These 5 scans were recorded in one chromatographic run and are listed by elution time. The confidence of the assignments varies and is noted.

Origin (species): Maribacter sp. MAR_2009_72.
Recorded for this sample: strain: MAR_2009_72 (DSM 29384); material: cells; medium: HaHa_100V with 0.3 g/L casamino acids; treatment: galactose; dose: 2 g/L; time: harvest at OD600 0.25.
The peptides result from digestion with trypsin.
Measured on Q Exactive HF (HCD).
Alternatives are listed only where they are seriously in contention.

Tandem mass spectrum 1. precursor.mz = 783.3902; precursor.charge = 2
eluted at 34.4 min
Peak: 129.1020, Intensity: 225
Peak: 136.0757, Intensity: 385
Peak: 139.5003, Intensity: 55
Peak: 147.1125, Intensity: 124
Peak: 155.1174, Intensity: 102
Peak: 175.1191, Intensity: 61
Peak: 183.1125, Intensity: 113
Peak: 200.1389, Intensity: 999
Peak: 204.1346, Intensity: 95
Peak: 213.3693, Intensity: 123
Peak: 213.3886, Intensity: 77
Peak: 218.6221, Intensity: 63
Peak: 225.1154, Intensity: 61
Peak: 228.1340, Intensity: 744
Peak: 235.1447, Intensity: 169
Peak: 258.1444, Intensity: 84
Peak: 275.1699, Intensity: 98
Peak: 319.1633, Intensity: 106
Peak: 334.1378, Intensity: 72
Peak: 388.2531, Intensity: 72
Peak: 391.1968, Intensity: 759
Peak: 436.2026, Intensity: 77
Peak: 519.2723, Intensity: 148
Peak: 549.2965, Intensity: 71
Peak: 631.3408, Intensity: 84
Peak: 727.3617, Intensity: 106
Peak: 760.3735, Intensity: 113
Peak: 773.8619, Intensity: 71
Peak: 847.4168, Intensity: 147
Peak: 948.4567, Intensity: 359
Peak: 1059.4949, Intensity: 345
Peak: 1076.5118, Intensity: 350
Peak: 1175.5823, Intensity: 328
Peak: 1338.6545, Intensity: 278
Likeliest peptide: unknown
Neutral mass: 1564.766 Da

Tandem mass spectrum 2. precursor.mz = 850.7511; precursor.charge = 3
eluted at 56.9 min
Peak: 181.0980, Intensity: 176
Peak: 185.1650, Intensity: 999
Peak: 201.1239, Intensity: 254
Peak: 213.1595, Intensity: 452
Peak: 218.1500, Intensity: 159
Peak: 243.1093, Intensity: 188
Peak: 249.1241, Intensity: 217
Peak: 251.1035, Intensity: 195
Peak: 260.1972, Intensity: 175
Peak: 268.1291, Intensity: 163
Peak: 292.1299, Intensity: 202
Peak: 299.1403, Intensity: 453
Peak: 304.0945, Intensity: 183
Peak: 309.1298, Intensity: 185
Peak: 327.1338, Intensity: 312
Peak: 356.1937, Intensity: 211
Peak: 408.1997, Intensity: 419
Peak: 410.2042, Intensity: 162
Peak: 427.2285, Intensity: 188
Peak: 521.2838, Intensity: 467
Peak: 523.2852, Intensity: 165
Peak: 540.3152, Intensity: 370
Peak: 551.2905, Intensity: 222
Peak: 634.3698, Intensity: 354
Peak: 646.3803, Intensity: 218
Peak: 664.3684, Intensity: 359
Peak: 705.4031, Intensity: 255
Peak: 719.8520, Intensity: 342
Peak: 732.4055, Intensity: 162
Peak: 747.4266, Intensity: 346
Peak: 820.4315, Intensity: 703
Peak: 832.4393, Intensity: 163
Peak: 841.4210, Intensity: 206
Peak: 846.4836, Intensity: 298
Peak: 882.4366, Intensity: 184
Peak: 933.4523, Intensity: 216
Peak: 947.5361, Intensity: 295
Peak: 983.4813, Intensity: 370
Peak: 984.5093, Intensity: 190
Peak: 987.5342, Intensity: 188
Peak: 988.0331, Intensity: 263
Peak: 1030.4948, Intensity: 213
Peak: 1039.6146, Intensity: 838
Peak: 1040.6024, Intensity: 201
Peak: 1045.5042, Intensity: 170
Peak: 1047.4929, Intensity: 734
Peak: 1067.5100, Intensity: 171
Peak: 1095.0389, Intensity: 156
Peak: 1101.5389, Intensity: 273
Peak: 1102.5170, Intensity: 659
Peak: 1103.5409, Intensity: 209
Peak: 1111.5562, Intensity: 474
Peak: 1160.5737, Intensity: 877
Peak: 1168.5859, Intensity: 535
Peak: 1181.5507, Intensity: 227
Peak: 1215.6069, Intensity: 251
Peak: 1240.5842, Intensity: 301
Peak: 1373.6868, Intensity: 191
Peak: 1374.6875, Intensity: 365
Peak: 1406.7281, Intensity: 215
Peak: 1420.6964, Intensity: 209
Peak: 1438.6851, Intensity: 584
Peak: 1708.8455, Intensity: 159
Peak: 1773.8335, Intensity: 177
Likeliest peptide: GHNVILADYQPTSENM[Oxidation]VIDFAAK selected as M+1 - 99%
Bond coverage: 12 of 22; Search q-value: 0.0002; Neutral mass: 2549.231 Da (M+1 peak)
Ion assignments: 218.1500 = y2, 551.2905 = y5, 664.3684 = y6, 1240.5842 = y11, 1438.6851 = y13, 719.8520 = y13^2+, 309.1298 = b3, 408.1997 = b4, 521.2838 = b5, 634.3698 = b6, 705.4031 = b7, 820.4315 = b8, 983.4813 = b9, 1111.5562 = b10, 201.1239 = y2-NH3, 1374.6875 = y13-CH4SO, 1420.6964 = y13-H2O

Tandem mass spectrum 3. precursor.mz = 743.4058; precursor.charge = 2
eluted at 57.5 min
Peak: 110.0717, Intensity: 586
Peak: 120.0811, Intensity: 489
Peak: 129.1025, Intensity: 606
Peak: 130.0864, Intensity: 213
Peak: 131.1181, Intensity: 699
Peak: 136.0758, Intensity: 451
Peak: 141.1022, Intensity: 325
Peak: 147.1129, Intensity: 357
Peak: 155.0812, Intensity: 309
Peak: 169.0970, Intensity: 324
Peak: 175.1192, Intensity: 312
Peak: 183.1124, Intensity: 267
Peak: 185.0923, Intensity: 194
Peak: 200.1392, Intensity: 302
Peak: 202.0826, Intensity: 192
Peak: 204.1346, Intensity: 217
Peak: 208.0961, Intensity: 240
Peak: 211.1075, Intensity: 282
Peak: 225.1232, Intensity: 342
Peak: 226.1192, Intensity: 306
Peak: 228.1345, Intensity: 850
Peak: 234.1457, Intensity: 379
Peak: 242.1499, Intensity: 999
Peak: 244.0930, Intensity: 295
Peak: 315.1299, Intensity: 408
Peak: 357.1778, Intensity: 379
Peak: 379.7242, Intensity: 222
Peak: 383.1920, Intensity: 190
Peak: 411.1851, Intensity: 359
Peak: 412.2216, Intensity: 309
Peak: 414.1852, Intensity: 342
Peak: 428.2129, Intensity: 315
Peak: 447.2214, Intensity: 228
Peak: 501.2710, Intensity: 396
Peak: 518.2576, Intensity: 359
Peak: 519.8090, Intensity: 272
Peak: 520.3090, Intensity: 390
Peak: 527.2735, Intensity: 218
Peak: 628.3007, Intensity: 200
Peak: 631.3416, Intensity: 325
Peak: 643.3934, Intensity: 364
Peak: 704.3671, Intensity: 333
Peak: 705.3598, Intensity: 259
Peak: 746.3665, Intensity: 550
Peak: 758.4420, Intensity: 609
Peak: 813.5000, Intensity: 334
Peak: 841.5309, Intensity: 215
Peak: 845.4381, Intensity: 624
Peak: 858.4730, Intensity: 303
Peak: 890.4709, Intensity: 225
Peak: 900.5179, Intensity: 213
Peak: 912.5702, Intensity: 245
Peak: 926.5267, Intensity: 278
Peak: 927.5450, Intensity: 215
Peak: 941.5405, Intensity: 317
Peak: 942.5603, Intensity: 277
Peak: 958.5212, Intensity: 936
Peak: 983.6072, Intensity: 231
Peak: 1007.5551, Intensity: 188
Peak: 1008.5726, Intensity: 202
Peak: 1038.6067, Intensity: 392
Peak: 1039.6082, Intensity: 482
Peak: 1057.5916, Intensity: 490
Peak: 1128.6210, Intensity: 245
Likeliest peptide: LNEAVLVDIANEGK selected as M+1 - 99%
Bond coverage: 11 of 13; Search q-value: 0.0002; Neutral mass: 1484.797 Da (M+1 peak)
Ion assignments: 147.1129 = y1, 204.1346 = y2, 447.2214 = y4, 518.2576 = y5, 631.3416 = y6, 746.3665 = y7, 845.4381 = y8, 958.5212 = y9, 1057.5916 = y10, 1128.6210 = y11, 228.1345 = b2, 357.1778 = b3, 428.2129 = b4, 129.1025 = y1-H2O, 130.0864 = y1-NH3, 211.1075 = b2-NH3, 411.1851 = b4-NH3, 200.1392 = a2, 315.1299 = int. NEA

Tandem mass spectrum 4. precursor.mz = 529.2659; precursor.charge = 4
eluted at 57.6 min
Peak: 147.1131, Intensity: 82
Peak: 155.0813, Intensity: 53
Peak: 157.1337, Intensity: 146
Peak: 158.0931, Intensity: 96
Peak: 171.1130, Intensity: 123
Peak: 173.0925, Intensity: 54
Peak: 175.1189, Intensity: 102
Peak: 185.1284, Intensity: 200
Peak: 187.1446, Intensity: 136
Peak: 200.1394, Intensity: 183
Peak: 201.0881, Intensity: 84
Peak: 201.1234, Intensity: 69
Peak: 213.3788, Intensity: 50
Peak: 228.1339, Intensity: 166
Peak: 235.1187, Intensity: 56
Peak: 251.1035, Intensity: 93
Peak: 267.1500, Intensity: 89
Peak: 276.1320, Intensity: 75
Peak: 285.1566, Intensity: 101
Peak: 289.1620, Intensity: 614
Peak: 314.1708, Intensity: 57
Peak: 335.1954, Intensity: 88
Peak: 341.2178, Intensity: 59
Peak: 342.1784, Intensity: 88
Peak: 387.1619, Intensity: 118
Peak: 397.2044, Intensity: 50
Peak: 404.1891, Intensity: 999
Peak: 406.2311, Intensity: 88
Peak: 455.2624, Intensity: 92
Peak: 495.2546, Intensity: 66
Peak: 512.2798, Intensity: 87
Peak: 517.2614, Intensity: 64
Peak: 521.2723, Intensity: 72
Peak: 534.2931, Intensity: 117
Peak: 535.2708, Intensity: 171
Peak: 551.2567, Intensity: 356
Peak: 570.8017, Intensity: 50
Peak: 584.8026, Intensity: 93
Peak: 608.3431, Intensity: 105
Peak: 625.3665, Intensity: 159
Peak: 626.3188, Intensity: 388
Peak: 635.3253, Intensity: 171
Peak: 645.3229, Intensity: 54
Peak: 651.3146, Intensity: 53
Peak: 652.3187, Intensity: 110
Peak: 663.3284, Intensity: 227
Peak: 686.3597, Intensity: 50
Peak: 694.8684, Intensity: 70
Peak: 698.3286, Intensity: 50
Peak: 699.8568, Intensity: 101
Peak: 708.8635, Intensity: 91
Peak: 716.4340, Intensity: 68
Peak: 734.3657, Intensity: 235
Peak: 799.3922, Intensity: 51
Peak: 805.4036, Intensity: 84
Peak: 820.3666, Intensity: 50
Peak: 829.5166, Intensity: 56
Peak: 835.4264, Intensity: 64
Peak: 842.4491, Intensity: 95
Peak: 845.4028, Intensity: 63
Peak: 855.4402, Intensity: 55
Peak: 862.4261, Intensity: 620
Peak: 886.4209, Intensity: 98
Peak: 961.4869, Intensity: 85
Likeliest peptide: IAETEKYPHVTFFFN[Deamidated]GGR - 99%
Precursor mass error: +3.6 ppm; Bond coverage: 11 of 17; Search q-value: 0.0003; Neutral mass: 2113.034 Da
Ion assignments: 175.1189 = y1, 289.1620 = y3, 404.1891 = y4, 551.2567 = y5, 276.1320 = y5^2+, 698.3286 = y6, 845.4028 = y7, 185.1284 = b2, 314.1708 = b3, 835.4264 = b7, 535.2708 = b9^2+, 584.8026 = b10^2+, 635.3253 = b11^2+, 708.8635 = b12^2+, 158.0931 = y1-NH3, 387.1619 = y4-NH3, 397.2044 = b4-H2O, 626.3188 = b11-H2O^2+, 699.8568 = b12-H2O^2+, 157.1337 = a2, 173.0925 = int. AE-CO, 201.0881 = int. AE, 201.1234 = int. VT, 235.1187 = int. PH

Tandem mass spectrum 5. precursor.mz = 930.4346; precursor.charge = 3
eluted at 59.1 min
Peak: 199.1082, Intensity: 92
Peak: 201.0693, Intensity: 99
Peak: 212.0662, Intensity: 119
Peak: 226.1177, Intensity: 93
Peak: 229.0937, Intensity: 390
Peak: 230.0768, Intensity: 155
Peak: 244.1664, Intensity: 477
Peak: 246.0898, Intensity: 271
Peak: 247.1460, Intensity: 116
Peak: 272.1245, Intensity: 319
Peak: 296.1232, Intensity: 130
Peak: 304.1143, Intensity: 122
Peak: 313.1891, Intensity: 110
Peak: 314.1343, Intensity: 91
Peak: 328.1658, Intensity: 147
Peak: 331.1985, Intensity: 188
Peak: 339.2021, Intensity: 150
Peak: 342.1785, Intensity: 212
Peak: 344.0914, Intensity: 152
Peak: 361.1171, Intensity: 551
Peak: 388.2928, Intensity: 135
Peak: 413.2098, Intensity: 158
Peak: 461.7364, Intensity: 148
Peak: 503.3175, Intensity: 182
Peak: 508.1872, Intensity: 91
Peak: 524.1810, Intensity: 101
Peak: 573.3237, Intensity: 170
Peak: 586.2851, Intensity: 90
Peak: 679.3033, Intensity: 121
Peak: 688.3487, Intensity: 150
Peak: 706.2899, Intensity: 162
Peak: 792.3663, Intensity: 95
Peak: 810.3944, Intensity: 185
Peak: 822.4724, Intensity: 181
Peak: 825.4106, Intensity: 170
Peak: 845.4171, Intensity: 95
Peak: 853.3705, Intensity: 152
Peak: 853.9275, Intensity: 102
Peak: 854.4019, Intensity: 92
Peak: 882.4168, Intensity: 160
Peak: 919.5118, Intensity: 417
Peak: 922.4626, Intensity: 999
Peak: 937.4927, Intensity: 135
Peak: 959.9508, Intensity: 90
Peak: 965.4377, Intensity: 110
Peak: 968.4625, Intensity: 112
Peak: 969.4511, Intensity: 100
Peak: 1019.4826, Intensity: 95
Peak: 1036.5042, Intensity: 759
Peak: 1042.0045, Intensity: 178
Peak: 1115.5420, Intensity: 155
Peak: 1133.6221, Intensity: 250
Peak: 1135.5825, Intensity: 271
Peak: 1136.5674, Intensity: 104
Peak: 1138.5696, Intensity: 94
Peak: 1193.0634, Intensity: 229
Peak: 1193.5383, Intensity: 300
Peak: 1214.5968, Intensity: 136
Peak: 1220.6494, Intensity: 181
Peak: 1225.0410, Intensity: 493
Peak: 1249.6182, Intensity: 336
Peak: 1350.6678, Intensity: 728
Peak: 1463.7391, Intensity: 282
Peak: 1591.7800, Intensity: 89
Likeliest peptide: MNDPTFFTENQITNVNPHDELSPK selected as M+1 - 99%
Bond coverage: 17 of 23; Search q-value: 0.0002; Neutral mass: 2788.282 Da (M+1 peak)
Ion assignments: 244.1664 = y2, 331.1985 = y3, 573.3237 = y5, 688.3487 = y6, 825.4106 = y7, 413.2098 = y7^2+, 922.4626 = y8, 461.7364 = y8^2+, 1036.5042 = y9, 1135.5825 = y10, 1249.6182 = y11, 1350.6678 = y12, 1463.7391 = y13, 1591.7800 = y14, 968.4625 = y17^2+, 1042.0045 = y18^2+, 1115.5420 = y19^2+, 1214.5968 = y21^2+, 246.0898 = b2, 361.1171 = b3, 706.2899 = b6, 853.3705 = b7, 313.1891 = y3-H2O, 1019.4826 = y9-NH3, 959.9508 = y17-NH3^2+, 344.0914 = b3-NH3, 199.1082 = int. PT, 230.0768 = int. ND, 296.1232 = int. DPT-H2O, 314.1343 = int. DPT, 679.3033 = int. PHDELS